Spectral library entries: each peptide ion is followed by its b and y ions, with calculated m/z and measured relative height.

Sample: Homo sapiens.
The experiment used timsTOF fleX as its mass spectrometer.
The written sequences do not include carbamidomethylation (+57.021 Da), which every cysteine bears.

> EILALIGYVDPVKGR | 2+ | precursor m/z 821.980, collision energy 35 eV
360.235 100 y3
459.304 53 y4
556.357 79 y5
1087.603 34 b10
1184.656 63 b11
1283.725 18 b12

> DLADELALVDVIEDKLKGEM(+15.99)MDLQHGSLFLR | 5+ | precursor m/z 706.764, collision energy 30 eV
415.182 40 b4
544.225 10 b5
635.388 40 y5
657.309 42 b6
692.409 71 y6
728.346 74 b7
825.392 100 y14(2+)
829.468 17 y7
841.430 88 b8
889.440 28 y15(2+)
1067.543 22 y18(2+)
1070.611 51 y9
1132.064 48 y19(2+)
1185.637 24 y10

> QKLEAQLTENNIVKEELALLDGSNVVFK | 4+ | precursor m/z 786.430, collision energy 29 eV
294.181 66 y2
393.250 66 y3
406.237 80 b7(2+)
433.224 90 y8(2+)
489.766 90 y9(2+)
492.318 54 y4
499.287 71 b4
546.308 98 y10(2+)
581.827 100 y11(2+)
606.361 35 y5
693.393 35 y6
741.402 82 b13(2+)
750.414 10 y7
811.467 70 b7
865.441 84 y8
912.515 54 b8
934.492 78 b16(2+)
978.525 56 y9
991.034 13 b17(2+)
1026.552 60 b18(2+)
1083.094 60 b19(2+)
1091.609 47 y10
1139.636 43 b20(2+)
1166.623 75 y21(2+)

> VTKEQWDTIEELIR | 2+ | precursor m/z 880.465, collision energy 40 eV
401.287 94 y3
458.261 47 b4
530.330 36 y4
586.320 100 b5
659.372 83 y5
772.399 58 b6
772.456 79 y6
873.504 97 y7
887.426 76 b7
988.531 76 y8
1101.557 83 b9
1174.610 76 y9
1302.669 82 y10
1359.643 32 b11
1431.711 38 y11
1559.806 68 y12

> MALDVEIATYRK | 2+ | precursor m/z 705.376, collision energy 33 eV
431.196 21 b4
466.277 39 y3
530.264 17 b5
567.325 87 y4
638.362 93 y5
659.307 47 b6
751.446 80 y6
772.391 35 b7
880.489 100 y7
979.557 51 y8
1094.584 18 y9
1207.668 32 y10

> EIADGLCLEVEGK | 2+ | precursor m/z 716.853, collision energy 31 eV
314.171 66 b3
333.177 100 y3
429.198 36 b4
432.245 8 y4
486.219 25 b5
561.288 76 y5
599.304 45 b6
674.372 45 y6
759.334 24 b7
834.403 64 y7
872.418 89 b8
947.487 54 y8
1001.461 39 b9
1004.508 63 y9
1100.529 26 b10
1119.535 25 y10
1190.572 24 y11
1229.572 8 b11

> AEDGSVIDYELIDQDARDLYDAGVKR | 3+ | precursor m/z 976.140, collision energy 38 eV
460.167 51 b5
530.341 82 y5
632.344 91 y11(2+)
645.368 76 y6
672.320 60 b7
787.347 91 b8
811.400 54 y14(2+)
867.942 93 y15(2+)
924.484 74 y16(2+)
950.410 29 b9
989.005 55 y17(2+)
1003.453 48 b18(2+)
1079.453 12 b10
1128.051 72 y19(2+)
1184.593 41 y20(2+)
1192.537 54 b11
1199.040 44 b21(2+)
1234.127 75 y21(2+)
1277.643 100 y22(2+)
1305.621 22 b12
1306.154 73 y23(2+)
1363.667 81 y24(2+)

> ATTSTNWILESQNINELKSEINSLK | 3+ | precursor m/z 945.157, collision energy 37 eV
462.219 21 b5
576.262 44 b6
762.342 43 b7
790.430 60 y7
815.444 23 y14(2+)
858.960 44 y15(2+)
918.525 36 y8
923.481 74 y16(2+)
980.023 71 y17(2+)
988.510 9 b9
1036.565 100 y18(2+)
1129.605 65 y19(2+)
1186.626 45 y20(2+)
1187.100 42 b21(2+)
1237.150 77 y21(2+)
1280.666 41 y22(2+)

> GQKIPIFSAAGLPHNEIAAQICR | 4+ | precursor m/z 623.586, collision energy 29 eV
427.266 63 b4
436.255 56 b8(2+)
448.234 18 y3
524.319 41 b5
606.301 47 y10(2+)
637.403 100 b6
647.329 43 y5
654.828 74 y11(2+)
711.370 50 y12(2+)
718.366 52 y6
739.880 71 y13(2+)
775.399 90 y14(2+)
784.472 48 b7
810.917 50 y15(2+)
831.451 46 y7
854.433 50 y16(2+)
871.504 20 b8
927.968 46 y17(2+)
960.493 43 y8
1033.036 20 y19(2+)
1074.536 32 y9
1211.595 25 y10
1308.648 8 y11

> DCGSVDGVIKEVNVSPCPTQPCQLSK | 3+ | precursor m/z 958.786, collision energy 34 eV
366.689 47 y6(2+)
475.287 42 y4
519.187 42 b5
529.769 52 y9(2+)
634.214 43 b6
658.310 100 y11(2+)
687.322 54 b13(2+)
701.826 31 y12(2+)
732.371 41 y6
736.856 44 b14(2+)
780.372 42 b15(2+)
790.304 31 b8
860.429 42 y7
903.388 50 b9
908.914 22 b17(2+)
1031.483 34 b10
1043.027 60 y18(2+)
1058.530 48 y9
1071.993 90 b20(2+)
1160.525 7 b11
1178.585 29 y21(2+)
1218.561 22 y10
1228.120 32 y22(2+)
1264.564 48 b23(2+)
1300.146 58 y24(2+)
1315.613 35 y11
1402.645 39 y12
1472.705 33 b14
1559.737 18 b15

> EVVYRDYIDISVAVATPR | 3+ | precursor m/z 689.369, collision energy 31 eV
324.179 7 b5(2+)
328.187 44 b3
373.219 67 y3
444.257 36 y4
463.224 28 b7(2+)
543.325 100 y5
577.280 41 b9(2+)
614.362 60 y6
633.822 64 b10(2+)
677.338 51 b11(2+)
713.430 41 y7
762.391 33 b13(2+)
788.428 73 y14(2+)
800.462 31 y8
919.494 49 y16(2+)
925.441 26 b7
946.494 33 b17(2+)
1028.573 41 y10
1038.526 20 b8
1153.552 17 b9
1266.636 54 b10